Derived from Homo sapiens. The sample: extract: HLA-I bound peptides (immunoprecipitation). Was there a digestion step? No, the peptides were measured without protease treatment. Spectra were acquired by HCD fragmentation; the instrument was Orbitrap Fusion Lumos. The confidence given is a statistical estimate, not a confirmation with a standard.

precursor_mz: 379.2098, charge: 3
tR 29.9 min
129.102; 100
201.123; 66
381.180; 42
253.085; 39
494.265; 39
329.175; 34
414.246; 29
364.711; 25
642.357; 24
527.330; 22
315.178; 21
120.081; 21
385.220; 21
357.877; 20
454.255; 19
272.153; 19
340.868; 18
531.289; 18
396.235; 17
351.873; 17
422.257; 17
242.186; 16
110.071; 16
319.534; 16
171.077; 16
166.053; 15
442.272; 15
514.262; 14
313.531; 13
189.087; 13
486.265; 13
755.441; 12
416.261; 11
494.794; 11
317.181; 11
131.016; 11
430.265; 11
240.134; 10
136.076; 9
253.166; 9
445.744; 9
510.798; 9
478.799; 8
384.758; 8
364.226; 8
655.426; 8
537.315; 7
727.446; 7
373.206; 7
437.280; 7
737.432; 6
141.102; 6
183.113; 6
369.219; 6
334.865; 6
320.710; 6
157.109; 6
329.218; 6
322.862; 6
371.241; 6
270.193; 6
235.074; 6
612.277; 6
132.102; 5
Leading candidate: DLREKLKSM[Oxidation] (confidence 99%)
Modified residues: oxidation on M9; Monoisotopic mass: 1134.6067 Da; Cleavages seen: 8 of 8; From protein: RNA demethylase ALKBH5 (ALKBH5, Q6P6C2); Location: 9-17; Organism: Homo sapiens; Order taken from the database: none
Fragment matches: 166.05 -> y1, 189.09 -> y2-CH4SO, 201.12 -> a2, 235.07 -> y2-H2O, 253.09 -> y2, 317.18 -> y3-CH4SO, 329.22 -> int LKS, 340.87 -> y8^3, 357.88 -> precursor-CH4SO^3, 369.22 -> b6-H2O^2, 373.21 -> precursor-H2O^3, 381.18 -> y3, 385.22 -> b3, 396.24 -> int REK-H2O, 414.25 -> int REK, 422.26 -> y7-CH4SO^2, 430.27 -> y4-CH4SO, 442.27 -> b7^2, 445.74 -> y7-NH3^2, 454.26 -> y7^2, 478.80 -> y8-CH4SO^2, 486.27 -> a4, 494.27 -> y4, 510.80 -> y8^2, 514.26 -> b4, 527.33 -> int LREK, 642.36 -> b5, 727.45 -> a6, 737.43 -> b6-H2O, 755.44 -> b6